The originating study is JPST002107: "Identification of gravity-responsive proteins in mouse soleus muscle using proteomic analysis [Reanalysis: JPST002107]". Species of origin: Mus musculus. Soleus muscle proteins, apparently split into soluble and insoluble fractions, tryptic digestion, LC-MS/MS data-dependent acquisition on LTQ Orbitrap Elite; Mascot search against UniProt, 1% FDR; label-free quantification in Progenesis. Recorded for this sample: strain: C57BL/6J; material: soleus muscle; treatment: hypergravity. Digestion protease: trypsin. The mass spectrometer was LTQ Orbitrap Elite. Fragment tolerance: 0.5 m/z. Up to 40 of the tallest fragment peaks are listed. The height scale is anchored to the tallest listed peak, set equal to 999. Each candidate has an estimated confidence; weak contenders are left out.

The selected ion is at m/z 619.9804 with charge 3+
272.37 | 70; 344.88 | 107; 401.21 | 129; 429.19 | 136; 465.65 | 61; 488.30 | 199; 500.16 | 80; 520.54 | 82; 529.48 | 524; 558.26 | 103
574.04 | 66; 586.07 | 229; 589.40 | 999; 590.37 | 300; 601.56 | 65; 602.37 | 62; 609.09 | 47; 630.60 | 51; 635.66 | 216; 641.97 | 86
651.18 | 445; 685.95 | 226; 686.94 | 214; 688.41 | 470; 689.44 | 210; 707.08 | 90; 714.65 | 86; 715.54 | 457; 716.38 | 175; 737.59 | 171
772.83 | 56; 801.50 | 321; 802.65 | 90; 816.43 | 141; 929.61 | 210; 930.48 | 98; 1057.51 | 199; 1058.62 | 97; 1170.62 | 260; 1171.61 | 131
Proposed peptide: C(pyrocam)GDLEEELKIVTNNLK, 70%
Assigned peaks:
- y6++, 344.88
- a4 or y7++, 401.21
- b4, 429.19
- y4, 488.30
- b9++, 529.48
- b5, 558.26
- b10++, 586.07
- y5, 589.40
- y5 13C, 590.37
- b11++, 635.66
- y11-H2O++, 641.97
- y11++, 651.18
- b12++, 685.95
- y6, 688.41
- y6 13C, 689.44
- y12++, 715.54
- y7, 801.50
- y7 13C, 802.65
- b7, 816.43
- y8, 929.61
- y8 13C, 930.48
- b9, 1057.51
- b9 13C, 1058.62
- b10, 1170.62
- b10 13C, 1171.61